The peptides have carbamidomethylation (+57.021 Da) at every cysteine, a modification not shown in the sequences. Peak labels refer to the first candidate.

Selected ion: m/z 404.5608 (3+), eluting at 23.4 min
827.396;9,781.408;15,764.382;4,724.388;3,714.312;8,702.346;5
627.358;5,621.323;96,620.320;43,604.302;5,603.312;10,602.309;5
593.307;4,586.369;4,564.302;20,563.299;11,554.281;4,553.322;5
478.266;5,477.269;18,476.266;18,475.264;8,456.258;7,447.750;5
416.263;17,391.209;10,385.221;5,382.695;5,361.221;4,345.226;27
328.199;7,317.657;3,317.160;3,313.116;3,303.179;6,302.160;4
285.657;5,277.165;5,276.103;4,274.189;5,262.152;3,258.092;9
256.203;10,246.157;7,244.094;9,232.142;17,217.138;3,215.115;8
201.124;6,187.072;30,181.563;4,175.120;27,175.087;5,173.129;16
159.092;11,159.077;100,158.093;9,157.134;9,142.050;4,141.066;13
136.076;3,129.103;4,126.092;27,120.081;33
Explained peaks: imm. F 120.081 | imm. K(ac)-NH3 126.092 | y1-NH3+ 158.093 | y1+ 175.120 | y2+ 246.157 | y4++ 277.165 | y7-NH3++ 382.695 | y7++ 391.209 | y3+ 416.263 | y8++ 447.750 | y4+ 553.322 | y6+ 724.388 | y7-NH3+ 764.382 | y7+ 781.408
Match: FK[Acetyl]LGGNHK[Acetyl]AR
Confidence: 90%
Lower-ranked matches: -
Theoretical neutral mass: 1210.6571 Da | Precursor error: +2.9 ppm | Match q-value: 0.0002 | From protein: ADP-ribosylation factor GTPase-activating protein GLO3 (GLO3, P38682) | Organism: Saccharomyces cerevisiae | Measured neutral mass: 1210.661 Da | Order taken from the database: F1-K2, G5-N6

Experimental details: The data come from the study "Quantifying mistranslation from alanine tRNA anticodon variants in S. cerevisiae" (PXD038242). Sample organism: Saccharomyces cerevisiae. Sample details: material: cells; medium: medium lacking leucine and uracil. The peptides come from proteins digested with trypsin. Spectra were acquired by HCD fragmentation; the instrument was Orbitrap Eclipse.